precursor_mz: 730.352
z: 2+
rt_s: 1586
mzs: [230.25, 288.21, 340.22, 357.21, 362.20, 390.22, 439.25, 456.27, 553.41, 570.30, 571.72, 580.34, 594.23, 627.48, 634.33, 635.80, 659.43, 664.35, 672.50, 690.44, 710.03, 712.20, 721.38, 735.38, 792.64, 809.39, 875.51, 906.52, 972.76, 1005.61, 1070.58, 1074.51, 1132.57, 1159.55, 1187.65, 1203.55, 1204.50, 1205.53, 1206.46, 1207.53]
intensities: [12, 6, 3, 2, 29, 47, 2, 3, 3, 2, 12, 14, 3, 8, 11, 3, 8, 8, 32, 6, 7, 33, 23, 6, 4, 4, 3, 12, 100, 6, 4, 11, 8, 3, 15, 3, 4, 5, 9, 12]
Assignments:
288.21,y2
1070.58,y9
390.22,b1
634.33,b3
735.38,b4
906.52,b6
1005.61,b7
357.21,y3-H3PO4
456.27,y4-H3PO4
570.30,y5-H3PO4
627.48,y6-H3PO4
809.39,y7-NH3
875.51,y8-H3PO4
1074.51,b8-H3PO4
1187.65,b9-H3PO4
362.20,a1
721.38,precursor-H2O++
Hits:
1. [TMT6plex]-C[Carbamidomethyl]PFTGNVS[Phospho]IR (prob. 0.99)
Modifications: a TMT 6/10/11-plex tag on the N-terminus, carbamidomethylation on C1 and phosphorylation on S8; Calculated monoisotopic mass: 1458.6893 Da; Matched intensity: 39%; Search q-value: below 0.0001; From protein: Small ribosomal subunit protein uS17 (RPS11, P62280); Residues: 60-69; Taxon: Homo sapiens

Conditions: Sample: Homo sapiens. Recorded for this sample: strain: ALL-5 primary acute lymphoblastic leukemia cells; material: cells (G1 phase, elutriated); health: acute lymphoblastic leukemia; medium: Iscove's Modified Dulbecco's Medium with supplements; extract: phosphopeptide enriched (TiO2 and Fe-NTA). Peptides were generated by digestion with trypsin. Measured on Orbitrap Fusion Lumos. Fragment tolerance: 0.5 m/z.